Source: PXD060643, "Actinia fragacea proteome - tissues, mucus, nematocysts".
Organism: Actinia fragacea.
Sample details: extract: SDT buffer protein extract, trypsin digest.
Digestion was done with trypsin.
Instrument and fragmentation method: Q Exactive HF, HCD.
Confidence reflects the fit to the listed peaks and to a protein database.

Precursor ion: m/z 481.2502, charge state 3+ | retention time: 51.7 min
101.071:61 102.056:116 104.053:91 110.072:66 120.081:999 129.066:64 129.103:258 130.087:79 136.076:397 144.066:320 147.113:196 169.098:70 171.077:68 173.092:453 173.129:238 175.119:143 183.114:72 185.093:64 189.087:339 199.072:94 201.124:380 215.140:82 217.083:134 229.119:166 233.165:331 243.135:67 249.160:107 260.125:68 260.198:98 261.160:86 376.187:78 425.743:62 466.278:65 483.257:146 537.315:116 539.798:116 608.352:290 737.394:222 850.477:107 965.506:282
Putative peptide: DTFIDLEAAYKR (very strong, 99%)
PTMs: none
Calculated mass: 1440.7249 Da
Matched intensity: 67%
Backbone bonds with an ion: 9 of 11
From protein: Major antigen-like (LOC116302482, A0A6P8ILJ0)
Protein positions: 64-75
Precursor neutral mass: 1440.729 Da
Order taken from the database: D1-T2, Y10-K11
Ion assignments:
- immonium F, 120.081
- immonium Y, 136.076
- int. ID-CO, 201.124
- a2, 189.087
- int. FI-CO, 233.165
- y5, 608.352
- y8, 965.506
- y6, 737.394
- int. ID, 229.119
- y8++, 483.257
- y1, 175.119
- b2, 217.083
- immonium E, 102.056
- y9++, 539.798
- y4, 537.315
- y7, 850.477
- b2-H2O, 199.072
- int. FI, 261.160
- int. LE-CO, 215.140
- int. FID, 376.187
- int. LE, 243.135
- y3, 466.278
- y7++, 425.743